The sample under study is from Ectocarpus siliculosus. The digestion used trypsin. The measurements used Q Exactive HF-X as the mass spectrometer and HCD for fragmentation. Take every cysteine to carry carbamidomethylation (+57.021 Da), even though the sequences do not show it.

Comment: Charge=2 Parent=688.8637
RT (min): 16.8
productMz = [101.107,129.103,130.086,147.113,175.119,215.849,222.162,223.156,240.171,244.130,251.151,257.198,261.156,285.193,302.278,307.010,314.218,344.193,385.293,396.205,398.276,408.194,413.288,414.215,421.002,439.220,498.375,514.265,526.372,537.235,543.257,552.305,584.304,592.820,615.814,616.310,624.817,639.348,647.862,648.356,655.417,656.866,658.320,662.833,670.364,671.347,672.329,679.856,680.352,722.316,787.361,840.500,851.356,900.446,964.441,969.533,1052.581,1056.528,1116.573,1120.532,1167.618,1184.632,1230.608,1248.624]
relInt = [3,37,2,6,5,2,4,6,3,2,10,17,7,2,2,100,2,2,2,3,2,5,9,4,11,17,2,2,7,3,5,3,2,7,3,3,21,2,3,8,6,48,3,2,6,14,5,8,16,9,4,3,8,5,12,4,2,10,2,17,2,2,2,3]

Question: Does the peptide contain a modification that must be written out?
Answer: Yes, the peptide is modified: oxidation on M10.

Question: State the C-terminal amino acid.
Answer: Lysine, written K.

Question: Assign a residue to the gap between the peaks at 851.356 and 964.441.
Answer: The gap amounts to 113.085; the matching residue is leucine or isoleucine (L/I) at residue mass 113.084.

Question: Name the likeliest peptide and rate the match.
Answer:
1) KKGVIEGQEM[Oxidation]NK, almost certain, 99%

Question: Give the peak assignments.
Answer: 101.107: a1+, 129.103: y1-H2O+, 130.086: y1-NH3+, 147.113: y1+, 240.171: b2-NH3+, 244.130: y2-NH3+, 257.198: b2+, 261.156: y2+, 285.193: internal KGV, 314.218: b3+, 344.193: y3-CH4SO+, 385.293: a4+, 398.276: internal KGVI, 408.194: y3+, 413.288: b4+, 498.375: a5+, 526.372: b5+, 537.235: y4+, 592.820: y11-CH4SO++, 615.814: b11++, 616.310: y11-NH3++, 624.817: y11++, 655.417: b6+, 656.866: prec-CH4SO++, 658.320: y6-CH4SO+, 679.856: prec-H2O++, 680.352: prec-NH3++, 722.316: y6+, 787.361: y7-CH4SO+, 840.500: b8+, 851.356: y7+, 900.446: y8-CH4SO+, 964.441: y8+, 969.533: b9+, 1052.581: b10-CH4SO+, 1056.528: y10-CH4SO+, 1116.573: b10+, 1120.532: y10+, 1184.632: y11-CH4SO+, 1230.608: b11+, 1248.624: y11+

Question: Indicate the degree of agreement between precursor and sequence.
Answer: Theoretical m/z = 688.8638, thus error = -0.1 ppm.

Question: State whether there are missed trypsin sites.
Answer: The missed-cleavage count is 2, with no cut after K1 and K2.